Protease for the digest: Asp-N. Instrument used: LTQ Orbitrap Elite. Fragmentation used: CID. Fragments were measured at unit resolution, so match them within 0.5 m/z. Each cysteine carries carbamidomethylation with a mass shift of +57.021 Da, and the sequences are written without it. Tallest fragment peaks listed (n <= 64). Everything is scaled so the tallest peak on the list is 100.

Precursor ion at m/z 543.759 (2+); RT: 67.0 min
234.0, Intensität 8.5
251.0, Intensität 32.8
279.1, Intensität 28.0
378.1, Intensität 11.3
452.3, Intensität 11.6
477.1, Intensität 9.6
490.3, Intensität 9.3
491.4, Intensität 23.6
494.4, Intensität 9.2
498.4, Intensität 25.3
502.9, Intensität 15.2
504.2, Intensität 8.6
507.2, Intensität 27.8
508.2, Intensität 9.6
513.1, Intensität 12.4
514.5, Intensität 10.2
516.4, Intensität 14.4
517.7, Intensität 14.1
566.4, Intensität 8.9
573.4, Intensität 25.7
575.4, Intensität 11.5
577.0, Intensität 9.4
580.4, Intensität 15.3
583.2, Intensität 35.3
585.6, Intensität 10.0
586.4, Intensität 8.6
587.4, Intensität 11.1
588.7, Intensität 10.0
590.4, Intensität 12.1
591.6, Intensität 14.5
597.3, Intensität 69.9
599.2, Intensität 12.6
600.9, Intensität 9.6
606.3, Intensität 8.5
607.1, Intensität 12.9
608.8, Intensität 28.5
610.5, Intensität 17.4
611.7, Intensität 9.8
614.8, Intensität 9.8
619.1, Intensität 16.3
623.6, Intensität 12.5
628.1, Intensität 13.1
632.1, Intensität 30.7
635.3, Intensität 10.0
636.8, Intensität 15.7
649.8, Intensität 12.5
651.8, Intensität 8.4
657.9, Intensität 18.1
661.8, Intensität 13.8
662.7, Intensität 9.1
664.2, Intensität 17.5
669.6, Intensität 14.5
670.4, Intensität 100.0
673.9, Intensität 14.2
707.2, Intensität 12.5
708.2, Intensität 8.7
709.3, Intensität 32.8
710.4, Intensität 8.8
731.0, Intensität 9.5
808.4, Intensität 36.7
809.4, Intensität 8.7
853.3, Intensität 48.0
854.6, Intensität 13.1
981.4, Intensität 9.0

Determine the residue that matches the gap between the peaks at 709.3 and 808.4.
They sit 99.1 apart, and that matches valine (V) (residue mass 99.1).

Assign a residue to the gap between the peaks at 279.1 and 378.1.
A gap of 99.0 fits valine (V), residue mass 99.1.

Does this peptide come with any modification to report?
No, there is none to report.

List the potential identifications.
DYVEQFAKS (confident)

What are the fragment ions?
234.0 y2; 452.3 y4; 580.4 y5; 709.3 y6; 808.4 y7; 279.1 b2; 378.1 b3; 507.2 b4; 635.3 b5; 853.3 b7; 981.4 b8; 251.0 a2; 508.2 b4 iso1; 710.4 y6 iso1; 809.4 y7 iso1

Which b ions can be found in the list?
b2, b3, b4, b5, b7 and b8.

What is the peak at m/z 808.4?
m/z 808.4 is due to y7, that is, the last 7 residues (VEQFAKS), charge 1+.

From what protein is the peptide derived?
Ubiquitin-conjugating enzyme E2 14 (ubc14, Q9UTN8), residues 147 to 155.